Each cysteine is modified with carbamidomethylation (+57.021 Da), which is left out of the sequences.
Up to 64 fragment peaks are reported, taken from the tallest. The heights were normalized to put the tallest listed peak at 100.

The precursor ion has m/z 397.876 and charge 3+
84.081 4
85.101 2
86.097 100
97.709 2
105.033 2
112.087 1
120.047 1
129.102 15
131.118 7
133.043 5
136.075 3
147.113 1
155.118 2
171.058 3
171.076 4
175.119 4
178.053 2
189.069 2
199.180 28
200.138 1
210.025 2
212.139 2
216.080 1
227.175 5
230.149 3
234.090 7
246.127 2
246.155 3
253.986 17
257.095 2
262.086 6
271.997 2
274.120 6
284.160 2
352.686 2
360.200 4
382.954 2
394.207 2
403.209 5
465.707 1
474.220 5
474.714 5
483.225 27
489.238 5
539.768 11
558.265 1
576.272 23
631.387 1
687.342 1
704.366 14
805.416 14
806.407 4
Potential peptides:
1. ILCTKSENAR: 99%
PTMs: only the fixed ones
Molecular formula: C48H86N16O17S
Calculated mass: 1190.6078 Da
Share of listed intensity explained: 79%
Cleavages seen: 9 of 9
Peaks accounted for: 175.119 y1+, 246.155 y2+, 360.200 y3+, 489.238 y4+, 576.272 y5+, 704.366 y6+, 352.686 y6++, 805.416 y7+, 403.209 y7++, 483.225 y8++, 539.768 y9++, 227.175 b2+, 558.265 y5-H2O+, 687.342 y6-NH3+, 394.207 y7-H2O++, 474.220 y8-H2O++, 474.714 y8-NH3++, 199.180 a2+, 212.139 internal-TK-H2O, 230.149 internal-TK, 234.090 internal-CT-CO, 246.127 internal-LC-CO, 262.086 internal-CT, 274.120 internal-LC, 84.081 imm. K-NH3, 86.097 imm. L/I, 112.087 imm. R-NH3, 133.043 imm. C(cam), 806.407 y7+ M+1

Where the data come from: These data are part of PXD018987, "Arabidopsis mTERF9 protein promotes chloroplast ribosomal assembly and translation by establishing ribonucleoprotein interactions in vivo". Species: Arabidopsis thaliana. Source instrument: Q Exactive.